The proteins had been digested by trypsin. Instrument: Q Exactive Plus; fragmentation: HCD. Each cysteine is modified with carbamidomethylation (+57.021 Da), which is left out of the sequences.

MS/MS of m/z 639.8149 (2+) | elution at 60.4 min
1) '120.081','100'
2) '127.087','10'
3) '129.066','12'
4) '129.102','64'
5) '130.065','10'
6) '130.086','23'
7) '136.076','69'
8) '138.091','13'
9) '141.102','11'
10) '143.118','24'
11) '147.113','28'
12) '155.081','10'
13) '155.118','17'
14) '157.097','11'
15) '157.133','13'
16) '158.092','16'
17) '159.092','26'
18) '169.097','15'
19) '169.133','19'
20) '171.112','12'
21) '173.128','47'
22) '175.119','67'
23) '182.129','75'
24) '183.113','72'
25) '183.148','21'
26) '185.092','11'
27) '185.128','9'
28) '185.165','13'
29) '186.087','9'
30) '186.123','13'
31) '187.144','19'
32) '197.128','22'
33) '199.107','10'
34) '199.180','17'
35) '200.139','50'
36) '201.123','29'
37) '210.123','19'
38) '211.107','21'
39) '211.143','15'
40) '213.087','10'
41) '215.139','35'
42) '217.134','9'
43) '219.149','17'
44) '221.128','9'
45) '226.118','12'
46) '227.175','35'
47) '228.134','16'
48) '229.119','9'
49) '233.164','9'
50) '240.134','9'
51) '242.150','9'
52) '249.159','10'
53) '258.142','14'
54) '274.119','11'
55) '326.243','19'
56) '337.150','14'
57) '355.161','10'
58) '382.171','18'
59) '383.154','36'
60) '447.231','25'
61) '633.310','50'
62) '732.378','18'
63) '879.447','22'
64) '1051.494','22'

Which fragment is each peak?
{"imm. F": 120.081, "y(1)": 175.119, "a(2)": 200.139, "y(5)": 633.310, "b(4)-NH3": 383.154, "imm. W": 159.092, "y(4)": 447.231, "y(9)": 1051.494, "y(7)": 879.447, "b(2)-NH3": 211.107, "b(2)-H2O": 210.123, "b(4)-H2O": 382.171, "y(6)": 732.378, "y(1)-NH3": 158.092, "b(2)": 228.134}

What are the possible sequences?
{"QVGDFVWSNAR": "very strong, 99%"}

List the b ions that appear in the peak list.
b2.